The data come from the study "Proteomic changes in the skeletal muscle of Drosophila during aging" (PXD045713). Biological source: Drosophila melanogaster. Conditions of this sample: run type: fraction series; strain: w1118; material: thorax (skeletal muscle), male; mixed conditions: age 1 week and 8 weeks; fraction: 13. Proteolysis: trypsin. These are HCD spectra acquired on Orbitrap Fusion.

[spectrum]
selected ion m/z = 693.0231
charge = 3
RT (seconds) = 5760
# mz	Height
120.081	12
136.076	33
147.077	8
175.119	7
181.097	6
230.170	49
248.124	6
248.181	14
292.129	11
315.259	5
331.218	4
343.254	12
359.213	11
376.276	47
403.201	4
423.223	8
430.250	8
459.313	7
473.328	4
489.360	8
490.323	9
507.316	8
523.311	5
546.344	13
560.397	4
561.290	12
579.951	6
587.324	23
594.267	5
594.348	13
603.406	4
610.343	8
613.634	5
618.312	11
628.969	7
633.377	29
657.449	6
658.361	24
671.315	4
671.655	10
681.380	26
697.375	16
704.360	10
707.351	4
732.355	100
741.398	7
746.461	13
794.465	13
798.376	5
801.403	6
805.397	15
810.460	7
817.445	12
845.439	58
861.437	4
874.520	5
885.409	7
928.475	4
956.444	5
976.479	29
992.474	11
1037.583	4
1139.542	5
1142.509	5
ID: [TMT6plex]-EAMGNIMYQLSSM[Oxidation]K[TMT6plex]
Reliability: moderate
Alternative assignments: [TMT6plex]-EAMGNIM[Oxidation]YQLSSMK[TMT6plex] - very low
Organism: Drosophila melanogaster
Measured neutral mass: 2076.047 Da
Annotated peaks under the best match: imm(Y) 136.08, intact tag 230.17, int YQ 292.13, a1 331.22, b1 359.21, y1 376.28, b2 430.25, y2-CH4SO 459.31, y2 523.31, y3-CH4SO 546.34, b3 561.29, y3 610.34, b4 618.31, y4-CH4SO 633.38, y4 697.38, a5 704.36, b5 732.36, y5-CH4SO 746.46, y5 810.46, a6 817.45, b6 845.44, y6-CH4SO 874.52, b7 976.48, y7-CH4SO 1037.58, b8 1139.54